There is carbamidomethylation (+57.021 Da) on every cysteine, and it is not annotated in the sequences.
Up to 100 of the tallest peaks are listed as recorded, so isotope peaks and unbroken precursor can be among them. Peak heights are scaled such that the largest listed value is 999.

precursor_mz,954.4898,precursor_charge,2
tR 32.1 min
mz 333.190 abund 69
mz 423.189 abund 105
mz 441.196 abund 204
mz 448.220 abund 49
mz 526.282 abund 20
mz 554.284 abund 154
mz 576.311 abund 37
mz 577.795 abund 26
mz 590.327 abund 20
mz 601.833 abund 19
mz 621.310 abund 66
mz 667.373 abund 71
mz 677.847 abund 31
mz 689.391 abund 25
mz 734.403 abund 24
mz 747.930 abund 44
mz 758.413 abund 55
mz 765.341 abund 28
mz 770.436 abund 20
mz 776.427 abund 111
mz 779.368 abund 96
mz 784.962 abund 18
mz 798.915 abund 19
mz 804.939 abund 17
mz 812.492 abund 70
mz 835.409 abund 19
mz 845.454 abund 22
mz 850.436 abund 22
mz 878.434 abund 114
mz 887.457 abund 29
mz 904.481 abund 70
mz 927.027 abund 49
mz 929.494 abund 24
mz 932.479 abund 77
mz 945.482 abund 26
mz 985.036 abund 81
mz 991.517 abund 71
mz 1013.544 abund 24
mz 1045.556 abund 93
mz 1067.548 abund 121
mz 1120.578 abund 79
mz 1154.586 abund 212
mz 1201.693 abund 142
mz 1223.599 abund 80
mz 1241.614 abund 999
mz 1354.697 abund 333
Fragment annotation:
333.190 → y3 +TGR
448.220 → y4 +D
576.311 → y5 +K
689.391 → y6 +L
776.427 → y7 +S
904.481 → y8 +Q
1067.548 → y9 +Y
1154.586 → y10 +S
577.795 → y10^2
1241.614 → y11 +S
621.310 → y11^2
1354.697 → y12 +I
677.847 → y12^2
734.403 → y13^2 +L
798.915 → y14^2 +E
441.196 → b4
554.284 → b5 +L
667.373 → b6 +I
758.413 → y7-H2O
887.457 → y8-NH3
1223.599 → y11-H2O
423.189 → b4-H2O
945.482 → p-H2O^2
Proposed peptides:
* [-17.0265]-QLSELISSYQSLKDTGR 99%
Monoisotopic mass: 1906.9636 Da
Mass error: +0.7 ppm
Share of listed intensity explained: 71%
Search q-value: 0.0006
Observed mass: 1906.965 Da

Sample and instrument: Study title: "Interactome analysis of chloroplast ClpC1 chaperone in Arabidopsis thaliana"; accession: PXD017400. Derived from Arabidopsis thaliana. Sample conditions: material: rosette leaf, StrepTactin affinity eluate. Proteins were digested with trypsin. Measured on Q Exactive.